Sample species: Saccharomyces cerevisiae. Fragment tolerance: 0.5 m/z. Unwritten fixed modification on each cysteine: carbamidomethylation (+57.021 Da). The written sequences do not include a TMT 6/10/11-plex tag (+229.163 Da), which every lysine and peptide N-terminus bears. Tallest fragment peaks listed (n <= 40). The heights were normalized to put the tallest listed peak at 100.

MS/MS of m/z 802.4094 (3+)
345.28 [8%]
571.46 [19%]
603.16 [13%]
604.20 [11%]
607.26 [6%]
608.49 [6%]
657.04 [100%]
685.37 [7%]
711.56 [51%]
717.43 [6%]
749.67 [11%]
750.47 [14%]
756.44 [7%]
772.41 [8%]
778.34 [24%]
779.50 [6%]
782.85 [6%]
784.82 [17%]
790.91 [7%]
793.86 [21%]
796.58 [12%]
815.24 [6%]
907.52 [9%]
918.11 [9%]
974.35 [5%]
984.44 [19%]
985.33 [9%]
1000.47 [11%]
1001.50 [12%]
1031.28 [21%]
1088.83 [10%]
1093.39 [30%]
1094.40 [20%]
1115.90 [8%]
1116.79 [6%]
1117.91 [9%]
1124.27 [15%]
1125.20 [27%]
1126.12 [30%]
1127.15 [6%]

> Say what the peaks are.
y3 +CAK = 607.26; y5 +GN = 778.34; y6 +E = 907.52; y8 +GE = 1093.39; y11++ +RGD = 711.56; y15++ = 918.11; y16++ +L = 974.35; y17++ +L = 1031.28; b1 +D = 345.28; b3 +LL = 571.46; b5 +NA = 756.44; b7 +LD = 984.44; b10++ +RGD = 657.04; b12++ +GE = 749.67; precursor-H2O+++ = 796.58; y5 13C = 779.50; b7 13C = 985.33; y8 13C = 1094.40

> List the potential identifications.
DLLNALDRGDGEEGNCAK
P(correct): 99%
Alternatives: nothing close

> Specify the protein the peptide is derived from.
Ammonia transport outward protein 3 (ATO3, Q12359), residues 61 to 78.

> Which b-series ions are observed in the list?
b1, b3, b5, b7, b10 and b12.